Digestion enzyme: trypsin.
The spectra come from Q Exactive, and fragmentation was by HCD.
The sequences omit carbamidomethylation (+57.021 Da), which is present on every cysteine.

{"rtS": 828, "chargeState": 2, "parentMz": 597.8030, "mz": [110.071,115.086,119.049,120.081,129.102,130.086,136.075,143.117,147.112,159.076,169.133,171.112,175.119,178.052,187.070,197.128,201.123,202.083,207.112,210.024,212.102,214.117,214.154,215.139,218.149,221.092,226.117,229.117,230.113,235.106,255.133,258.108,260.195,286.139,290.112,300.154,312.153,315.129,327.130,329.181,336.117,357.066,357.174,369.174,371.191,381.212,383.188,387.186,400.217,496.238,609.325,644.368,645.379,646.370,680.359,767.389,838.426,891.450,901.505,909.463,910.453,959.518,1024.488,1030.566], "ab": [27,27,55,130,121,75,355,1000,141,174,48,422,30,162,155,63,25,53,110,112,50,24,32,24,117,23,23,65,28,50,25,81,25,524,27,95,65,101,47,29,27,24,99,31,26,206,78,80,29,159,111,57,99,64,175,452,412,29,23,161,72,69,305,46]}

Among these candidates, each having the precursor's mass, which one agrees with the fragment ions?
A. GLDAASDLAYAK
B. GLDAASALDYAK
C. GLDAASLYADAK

Choice B (GLDAASALDYAK). The b and y ions that match come to 11 for A, 13 for B and 10 for C.

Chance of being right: 0.99
Interpreted peaks:
mz,ion
129.102,y1-H2O
130.086,y1-NH3
136.075,immonium Y
143.117,a2
147.112,y1
159.076,int(AS)
171.112,b2
187.070,int(DA)
201.123,y2-NH3
207.112,int(YA-CO)
212.102,int(AAS-H2O)
218.149,y2
229.117,int(LD)
230.113,int(AAS)
235.106,int(YA)
258.108,int(DAA)
286.139,b3
300.154,int(LDA)
329.181,a4
357.174,b4
371.191,int(LDAA)
381.212,y3
387.186,int(SALD)
496.238,y4
609.325,y5
680.359,y6
767.389,y7
838.426,y8
891.450,y9-H2O
909.463,y9
1024.488,y10